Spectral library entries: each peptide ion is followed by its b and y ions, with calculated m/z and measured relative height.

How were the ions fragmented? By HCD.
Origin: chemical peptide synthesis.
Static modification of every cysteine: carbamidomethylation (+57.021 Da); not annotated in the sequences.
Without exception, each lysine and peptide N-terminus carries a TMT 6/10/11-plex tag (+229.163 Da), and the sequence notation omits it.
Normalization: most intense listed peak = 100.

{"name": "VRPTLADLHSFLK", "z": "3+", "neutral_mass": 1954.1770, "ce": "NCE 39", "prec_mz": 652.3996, "productMz": [1095.672,982.588,860.519,723.460,660.385,636.428,616.869,548.340,491.798,489.360,430.763,376.276,329.239], "y": [16,81,8,77,15,31,18,16,94,43,15,100,5], "label": ["b8","b7","y5","y4","b10^2+","y3","b9^2+","b8^2+","b7^2+","y2","y5^2+","y1","b1"]}

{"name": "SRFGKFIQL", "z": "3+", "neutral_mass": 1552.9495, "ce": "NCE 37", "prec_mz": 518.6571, "productMz": [1081.661,934.592,711.935,677.393,647.905,620.372,619.385,591.363,473.303,317.202,260.160,237.155,132.102], "y": [27,20,33,40,93,20,47,80,13,13,87,100,73], "label": ["y7","y6","b8^2+","b4","b7^2+","b3","y8^2+","b6^2+","b2","b1","y2","b2^2+","y1"]}

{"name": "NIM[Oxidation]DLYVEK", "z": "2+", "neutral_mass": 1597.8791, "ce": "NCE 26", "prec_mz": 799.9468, "productMz": [1255.681,1223.618,1142.596,1094.575,995.561,880.534,832.444,767.450,719.360,604.387,505.318,457.297,376.276,344.213], "y": [5,10,10,5,15,40,10,100,30,15,20,20,30,20], "label": ["y8","b8","y7","b7","y6","y5","b5","y4","b4","y3","y2","b2","y1","b1"]}

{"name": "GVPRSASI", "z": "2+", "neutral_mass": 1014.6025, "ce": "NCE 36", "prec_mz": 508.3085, "productMz": [729.425,630.357,442.761,399.245,386.260,363.727,320.211,287.192,219.134,132.102], "y": [14,35,69,19,100,22,67,16,63,21], "label": ["y7","y6","b7^2+","b6^2+","b2","b5^2+","b4^2+","b1","y2","y1"]}

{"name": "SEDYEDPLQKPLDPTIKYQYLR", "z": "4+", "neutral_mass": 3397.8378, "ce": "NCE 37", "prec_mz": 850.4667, "productMz": [1735.994,1525.858,1410.831,1306.600,1216.228,1178.542,1111.159,1099.646,1075.583,1047.130,995.014,983.534,968.405,937.501,886.493,868.501,853.378,849.496,832.433,811.154,763.432,742.388,741.108,724.335,705.919,698.422,657.393,606.869,579.325,561.272,550.327,451.266,446.245,317.202,175.119], "y": [2,1,8,2,1,3,1,2,2,2,25,1,51,1,1,10,6,1,11,28,2,2,2,5,100,1,2,2,1,18,2,1,4,3,9], "label": ["y12","y10","y9","b9","y16^2+","b8","y14^2+","y6","b21^3+","y13^2+","b13^2+","b19^3+","b6","b12^2+","b17^3+","y12^2+","b5","y17^3+","b10^2+","y16^3+","y10^2+","y5","y14^3+","b4","y9^2+","y13^3+","y8^2+","y7^2+","y4","b3","y6^2+","y3","b2","b1","y1"]}

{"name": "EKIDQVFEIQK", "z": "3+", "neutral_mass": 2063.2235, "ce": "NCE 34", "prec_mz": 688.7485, "productMz": [1171.709,1120.656,1072.640,992.598,944.582,893.529,853.516,844.985,780.956,746.461,724.414,659.892,617.418,586.358,536.824,504.334,472.794,415.281,376.276,359.213,358.739,309.213,252.671], "y": [1,5,1,1,2,8,1,2,5,8,21,14,13,30,34,22,100,4,17,3,4,2,1], "label": ["b6","y7","b5","y6","b4","y5","y10^2+","b10^2+","b9^2+","y4","b8^2+","b7^2+","y3","b6^2+","b5^2+","y2","b4^2+","b3^2+","y1","b1","b2^2+","y3^2+","y2^2+"]}

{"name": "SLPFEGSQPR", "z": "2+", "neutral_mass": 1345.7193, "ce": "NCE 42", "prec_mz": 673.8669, "productMz": [1075.562,1030.532,947.504,917.448,860.472,820.395,803.450,673.326,544.284,527.339,487.262,430.286,400.230,317.202,272.172,175.119], "y": [2,4,3,23,4,5,7,4,31,2,4,57,3,100,28,13], "label": ["b8","y9","b7","y8","b6","y7","b5","y6","y5","b3","y4","b2","y3","b1","y2","y1"]}

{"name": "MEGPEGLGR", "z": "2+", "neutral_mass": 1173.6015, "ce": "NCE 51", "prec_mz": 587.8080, "productMz": [830.392,814.405,773.370,685.363,644.328,628.341,547.275,531.289,490.253,402.246,361.211,345.224,266.148,232.140,175.119], "y": [13,5,21,24,4,7,100,3,49,47,43,6,1,17,73], "label": ["b6","y8","b5","y7","b4","y6","b3","y5","b2","y4","b1","y3","y5^2+","y2","y1"]}

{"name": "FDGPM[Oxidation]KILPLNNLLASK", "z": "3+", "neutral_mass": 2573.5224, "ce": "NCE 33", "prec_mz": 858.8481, "productMz": [1424.904,1376.801,1311.820,1263.717,1198.736,1101.683,1100.134,1099.653,1056.618,1042.139,1021.100,1013.629,988.599,964.558,908.016,891.584,874.556,850.994,793.973,760.513,737.431,688.904,656.414,647.429,632.362,599.871,575.820,549.287,534.345,492.266,463.308,377.239,376.276], "y": [2,9,13,4,72,6,6,6,6,21,11,2,21,21,21,4,15,13,13,15,4,100,11,53,42,17,13,6,53,58,32,9,19], "label": ["y11","b8","y10","b7","y9","y8","b16^2+","y16^2+","b15^2+","y15^2+","b14^2+","y14^2+","y7","b13^2+","b12^2+","y12^2+","y6","b11^2+","b10^2+","y5","b9^2+","b8^2+","y10^2+","y4","b7^2+","y9^2+","b6^2+","b3","y3","b2","y2","b1","y1"]}